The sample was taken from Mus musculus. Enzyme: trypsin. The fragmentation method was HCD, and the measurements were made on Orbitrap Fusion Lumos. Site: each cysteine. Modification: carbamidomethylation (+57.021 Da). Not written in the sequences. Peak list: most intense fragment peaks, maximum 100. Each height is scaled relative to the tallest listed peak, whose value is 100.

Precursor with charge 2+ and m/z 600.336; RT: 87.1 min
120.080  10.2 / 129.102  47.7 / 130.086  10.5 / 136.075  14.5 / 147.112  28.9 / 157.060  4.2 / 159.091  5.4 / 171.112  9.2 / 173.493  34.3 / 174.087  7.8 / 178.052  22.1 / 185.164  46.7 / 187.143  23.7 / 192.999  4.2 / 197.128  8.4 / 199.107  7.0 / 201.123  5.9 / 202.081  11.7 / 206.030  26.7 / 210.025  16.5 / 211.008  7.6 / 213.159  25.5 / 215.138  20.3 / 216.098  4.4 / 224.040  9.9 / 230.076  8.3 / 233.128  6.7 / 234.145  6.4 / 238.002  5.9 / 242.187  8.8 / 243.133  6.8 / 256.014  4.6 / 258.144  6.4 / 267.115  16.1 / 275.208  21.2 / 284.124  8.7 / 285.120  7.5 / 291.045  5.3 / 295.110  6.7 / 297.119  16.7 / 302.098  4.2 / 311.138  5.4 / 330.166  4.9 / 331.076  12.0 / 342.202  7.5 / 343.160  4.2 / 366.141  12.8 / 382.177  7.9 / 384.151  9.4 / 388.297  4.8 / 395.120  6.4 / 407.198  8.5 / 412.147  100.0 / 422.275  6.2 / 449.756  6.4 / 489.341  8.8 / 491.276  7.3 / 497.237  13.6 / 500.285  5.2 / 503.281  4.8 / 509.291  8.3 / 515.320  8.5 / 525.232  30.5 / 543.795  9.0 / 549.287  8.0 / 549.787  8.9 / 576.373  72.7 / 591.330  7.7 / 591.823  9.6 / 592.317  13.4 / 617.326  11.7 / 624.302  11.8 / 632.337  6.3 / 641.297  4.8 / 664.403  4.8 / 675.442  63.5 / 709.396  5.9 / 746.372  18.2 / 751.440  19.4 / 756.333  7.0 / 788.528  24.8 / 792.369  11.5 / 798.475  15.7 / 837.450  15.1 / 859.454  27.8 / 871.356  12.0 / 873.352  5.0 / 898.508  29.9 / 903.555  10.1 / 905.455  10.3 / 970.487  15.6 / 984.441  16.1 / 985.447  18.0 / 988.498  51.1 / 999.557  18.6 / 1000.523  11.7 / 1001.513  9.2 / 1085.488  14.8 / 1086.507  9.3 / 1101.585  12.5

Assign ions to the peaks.
412.15 → b(4)
576.37 → y(5)
675.44 → y(6)
129.10 → y(1)-H2O
525.23 → b(5)
147.11 → y(1)
788.53 → y(7)
275.21 → y(2)
297.12 → b(3)
497.24 → a(5)
624.30 → b(6)
130.09 → y(1)-NH3
903.56 → y(8)
591.82 → parent-NH3 2+
384.15 → a(4)
489.34 → y(4)
591.33 → parent-H2O 2+
395.12 → b(4)-NH3
388.30 → y(3)
343.16 → NDL internal

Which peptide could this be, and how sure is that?
(pyro)-QANDLVSTLKK
Posterior probability: 99%
Other candidates: none close
Further peaks fit a co-eluting peptide: NSTFSELFKK (2+), giving b(2) 202.08, y(3) 422.28, y(5) 664.40, y(6) 751.44, y(7) 898.51, y(8) 999.56